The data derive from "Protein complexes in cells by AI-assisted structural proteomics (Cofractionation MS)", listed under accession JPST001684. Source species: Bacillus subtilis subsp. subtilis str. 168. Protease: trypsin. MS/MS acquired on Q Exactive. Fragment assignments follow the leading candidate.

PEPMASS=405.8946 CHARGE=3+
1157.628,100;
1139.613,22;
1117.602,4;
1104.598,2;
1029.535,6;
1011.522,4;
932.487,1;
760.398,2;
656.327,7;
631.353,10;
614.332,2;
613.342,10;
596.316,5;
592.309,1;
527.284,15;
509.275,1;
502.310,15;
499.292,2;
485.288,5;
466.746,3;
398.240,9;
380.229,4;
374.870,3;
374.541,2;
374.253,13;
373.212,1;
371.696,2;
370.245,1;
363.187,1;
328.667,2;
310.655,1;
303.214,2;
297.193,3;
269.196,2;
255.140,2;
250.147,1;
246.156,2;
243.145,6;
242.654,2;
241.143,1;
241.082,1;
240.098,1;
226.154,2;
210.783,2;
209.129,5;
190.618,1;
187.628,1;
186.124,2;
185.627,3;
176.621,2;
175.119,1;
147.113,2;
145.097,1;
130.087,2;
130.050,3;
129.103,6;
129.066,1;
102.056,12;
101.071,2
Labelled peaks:
m/z 147.113: y1
m/z 303.214: y2
m/z 374.253: y3
m/z 187.628: y3++
m/z 509.275: y9++
m/z 398.240: b4
m/z 129.103: y1-H2O
m/z 130.087: y1-NH3
m/z 380.229: b4-H2O
m/z 370.245: a4
m/z 101.071: imm(Q)
m/z 102.056: imm(E)
Call: VVAQDLESARK, 0.90
Modified residues: none; Molecular formula: C51H90N16O18; Calculated monoisotopic mass: 1214.6619 Da; Protein: Prophage tail endopeptidase domain-containing protein (B4122_3280, A0AAP1E2W8); Protein positions: 487-497; Measured neutral mass: 1214.662 Da